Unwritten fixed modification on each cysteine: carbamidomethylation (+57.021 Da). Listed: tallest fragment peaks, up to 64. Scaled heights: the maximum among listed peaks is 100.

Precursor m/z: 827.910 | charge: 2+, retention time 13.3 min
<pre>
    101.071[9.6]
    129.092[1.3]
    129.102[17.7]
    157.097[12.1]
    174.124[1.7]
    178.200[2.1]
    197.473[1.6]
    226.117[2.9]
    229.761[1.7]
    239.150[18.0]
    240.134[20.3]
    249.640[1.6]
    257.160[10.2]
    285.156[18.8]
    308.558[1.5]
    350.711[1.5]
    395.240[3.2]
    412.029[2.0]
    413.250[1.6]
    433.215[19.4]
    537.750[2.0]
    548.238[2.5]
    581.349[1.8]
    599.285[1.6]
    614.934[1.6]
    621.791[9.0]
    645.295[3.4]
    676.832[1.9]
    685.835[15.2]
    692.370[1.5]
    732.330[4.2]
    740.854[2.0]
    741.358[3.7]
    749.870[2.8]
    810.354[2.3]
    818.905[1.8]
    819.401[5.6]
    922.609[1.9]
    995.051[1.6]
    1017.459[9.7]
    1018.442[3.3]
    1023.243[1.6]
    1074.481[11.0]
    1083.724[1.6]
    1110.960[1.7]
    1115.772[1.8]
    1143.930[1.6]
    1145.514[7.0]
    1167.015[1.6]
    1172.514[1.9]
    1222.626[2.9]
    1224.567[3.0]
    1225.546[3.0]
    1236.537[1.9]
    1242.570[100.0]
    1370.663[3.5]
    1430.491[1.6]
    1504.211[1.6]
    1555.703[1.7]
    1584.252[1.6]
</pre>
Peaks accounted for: {"433.215": "y4", "548.238": "y5", "645.295": "y6", "732.330": "y7", "1017.459": "y10", "1074.481": "y11", "537.750": "y11^2", "1145.514": "y12", "1242.570": "y13", "621.791": "y13^2", "1370.663": "y14", "685.835": "y14^2", "749.870": "y15^2", "157.097": "b2", "285.156": "b3", "413.250": "b4", "740.854": "b16^2", "1224.567": "y13-18", "1225.546": "y13-17", "676.832": "y14-18^2", "741.358": "y15-17^2", "395.240": "b4-18", "129.102": "a2", "257.160": "a3", "818.905": "p-18^2", "819.401": "p-17^2", "226.117": "int PAG", "101.071": "Imm-Q"}
Hits:
- GVQKPAGPSTSPDGNSR (0.99)
Modifications: none | Monoisotopic mass: 1653.8071 Da | Backbone bonds with an ion: 11 of 16 | Observed mass: 1653.805 Da

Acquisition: Conditions of this sample: run type: standard. Note that fragmentation was by HCD. Sample: chemically synthesised peptides.